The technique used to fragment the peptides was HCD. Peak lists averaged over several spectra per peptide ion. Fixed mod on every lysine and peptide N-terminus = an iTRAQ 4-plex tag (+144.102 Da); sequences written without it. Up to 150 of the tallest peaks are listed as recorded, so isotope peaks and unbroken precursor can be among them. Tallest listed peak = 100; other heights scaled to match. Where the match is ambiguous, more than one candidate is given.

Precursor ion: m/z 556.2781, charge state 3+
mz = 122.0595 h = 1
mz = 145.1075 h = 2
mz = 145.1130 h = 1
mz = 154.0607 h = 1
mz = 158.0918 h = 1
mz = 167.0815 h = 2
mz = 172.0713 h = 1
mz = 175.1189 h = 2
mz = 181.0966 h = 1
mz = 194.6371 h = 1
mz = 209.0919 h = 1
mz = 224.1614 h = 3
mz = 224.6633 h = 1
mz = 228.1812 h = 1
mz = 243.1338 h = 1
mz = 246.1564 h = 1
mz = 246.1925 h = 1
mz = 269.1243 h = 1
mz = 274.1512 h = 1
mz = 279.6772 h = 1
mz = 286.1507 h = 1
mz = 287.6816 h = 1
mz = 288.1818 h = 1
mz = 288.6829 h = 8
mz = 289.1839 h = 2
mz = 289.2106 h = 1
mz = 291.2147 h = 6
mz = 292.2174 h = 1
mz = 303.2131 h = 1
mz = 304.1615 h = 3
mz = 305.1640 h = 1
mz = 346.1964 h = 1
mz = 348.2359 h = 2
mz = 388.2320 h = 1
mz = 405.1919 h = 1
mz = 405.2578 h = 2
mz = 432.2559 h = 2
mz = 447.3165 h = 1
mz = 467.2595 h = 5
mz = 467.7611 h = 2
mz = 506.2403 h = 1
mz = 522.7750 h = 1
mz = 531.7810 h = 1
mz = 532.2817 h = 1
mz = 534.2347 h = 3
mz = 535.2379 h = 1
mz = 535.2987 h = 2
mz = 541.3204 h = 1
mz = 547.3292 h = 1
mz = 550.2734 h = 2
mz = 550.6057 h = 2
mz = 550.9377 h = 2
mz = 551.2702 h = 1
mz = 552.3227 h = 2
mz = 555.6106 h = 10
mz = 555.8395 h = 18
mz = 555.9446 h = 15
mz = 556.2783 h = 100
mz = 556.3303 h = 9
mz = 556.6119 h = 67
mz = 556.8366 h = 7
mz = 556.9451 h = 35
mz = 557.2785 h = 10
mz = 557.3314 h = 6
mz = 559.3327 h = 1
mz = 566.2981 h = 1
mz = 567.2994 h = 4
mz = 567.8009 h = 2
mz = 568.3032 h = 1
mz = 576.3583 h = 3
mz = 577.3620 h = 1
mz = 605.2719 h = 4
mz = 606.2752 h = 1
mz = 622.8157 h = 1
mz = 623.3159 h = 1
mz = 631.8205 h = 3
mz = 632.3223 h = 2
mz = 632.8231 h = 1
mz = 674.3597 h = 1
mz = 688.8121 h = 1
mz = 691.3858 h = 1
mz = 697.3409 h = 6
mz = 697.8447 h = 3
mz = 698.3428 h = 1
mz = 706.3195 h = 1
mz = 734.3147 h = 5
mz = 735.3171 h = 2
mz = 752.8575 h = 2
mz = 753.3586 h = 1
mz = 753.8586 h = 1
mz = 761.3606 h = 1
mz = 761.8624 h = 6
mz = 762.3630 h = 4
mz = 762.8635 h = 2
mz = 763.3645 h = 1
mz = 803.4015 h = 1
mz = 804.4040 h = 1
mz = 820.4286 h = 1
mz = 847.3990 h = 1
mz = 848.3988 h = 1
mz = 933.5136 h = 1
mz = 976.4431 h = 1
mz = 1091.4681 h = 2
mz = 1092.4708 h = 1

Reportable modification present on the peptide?
Negative.

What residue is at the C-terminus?
Residue: lysine (K).

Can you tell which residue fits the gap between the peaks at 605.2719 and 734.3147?
The peaks are 129.0428 apart, matching glutamate (E) with residue mass 129.0426.

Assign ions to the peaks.
291.2147 y1 +K
447.3165 y2 +R
224.1614 y2^2
576.3583 y3 +E
288.6829 y3^2
691.3858 y4 +D
346.1964 y4^2
820.4286 y5 +E
933.5136 y6 +L
467.2595 y6^2
531.7810 y7^2 +E
567.2994 y8^2 +A
631.8205 y9^2 +E
697.3409 y10^2 +M
274.1512 b1 +E
405.1919 b2 +M
534.2347 b3 +E
605.2719 b4 +A
734.3147 b5 +E
847.3990 b6 +L
976.4431 b7 +E
1091.4681 b8 +D
688.8121 b10^2 +ER
559.3327 y3-17
279.6772 y3-18^2
674.3597 y4-17
803.4015 y5-17
522.7750 y7-18^2
622.8157 y9-18^2
246.1564 a1
506.2403 a3
706.3195 a5
550.2734 parent-18^3
556.2783 parent^3
243.1338 int. EL
286.1507 int. ER
145.1075 intact tag
224.6633 y2^2 iso1
289.1839 y3^2 iso1
292.2174 y1 iso1
467.7611 y6^2 iso1
532.2817 y7^2 iso1
535.2379 b3 iso1
550.6057 parent-18^3 iso1
550.9377 parent-18^3 iso2
551.2702 parent-18^3 iso3
556.6119 parent^3 iso1
556.9451 parent^3 iso2
557.2785 parent^3 iso3
567.8009 y8^2 iso1
568.3032 y8^2 iso2
577.3620 y3 iso1
606.2752 b4 iso1
623.3159 y9-18^2 iso1
632.3223 y9^2 iso1
632.8231 y9^2 iso2
697.8447 y10^2 iso1
698.3428 y10^2 iso2
735.3171 b5 iso1
804.4040 y5-17 iso1
848.3988 b6 iso1
1092.4708 b8 iso1

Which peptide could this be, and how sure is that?
  EMEAELEDERK - almost certain, 99%

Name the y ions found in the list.
y1, y2, y3, y4, y5, y6, y7, y8, y9 and y10.

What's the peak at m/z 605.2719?
Ion: b4. m/z: 605.2719. Corresponds to the first 4 residues (EMEA), charge 1+.